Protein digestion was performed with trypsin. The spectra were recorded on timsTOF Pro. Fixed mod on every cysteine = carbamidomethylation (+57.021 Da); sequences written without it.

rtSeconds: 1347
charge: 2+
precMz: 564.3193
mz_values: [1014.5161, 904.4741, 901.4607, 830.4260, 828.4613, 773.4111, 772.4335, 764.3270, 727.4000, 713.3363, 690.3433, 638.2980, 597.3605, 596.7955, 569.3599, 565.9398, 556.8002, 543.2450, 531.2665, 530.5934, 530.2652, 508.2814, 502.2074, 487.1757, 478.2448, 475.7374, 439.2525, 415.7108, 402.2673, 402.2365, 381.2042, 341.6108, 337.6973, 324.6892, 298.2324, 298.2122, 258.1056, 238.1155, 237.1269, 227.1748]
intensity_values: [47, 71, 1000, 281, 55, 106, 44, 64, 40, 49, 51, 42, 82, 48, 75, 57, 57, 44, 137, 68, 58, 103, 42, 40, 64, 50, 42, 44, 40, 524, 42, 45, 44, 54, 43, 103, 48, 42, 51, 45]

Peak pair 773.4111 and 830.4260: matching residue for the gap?
Observed 57.0149, residue mass 57.0215, matched to glycine (G).

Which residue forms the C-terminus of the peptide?
Lysine, symbol K.

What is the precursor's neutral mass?
Subtract 1.00728 from the m/z and multiply the result by 2: 1126.624 Da.

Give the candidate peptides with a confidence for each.
IIAGEIEPGTK [99%]

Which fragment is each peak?
y4 402.24, y7 773.41, y8 830.43, y8^2 415.71, y9 901.46, b2 227.17, b3 298.21, b6 597.36

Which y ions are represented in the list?
y4, y7, y8 and y9.

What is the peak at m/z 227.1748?
m/z: 227.1748 | Ion: b2 | Description: the first 2 residues (II), charge 1+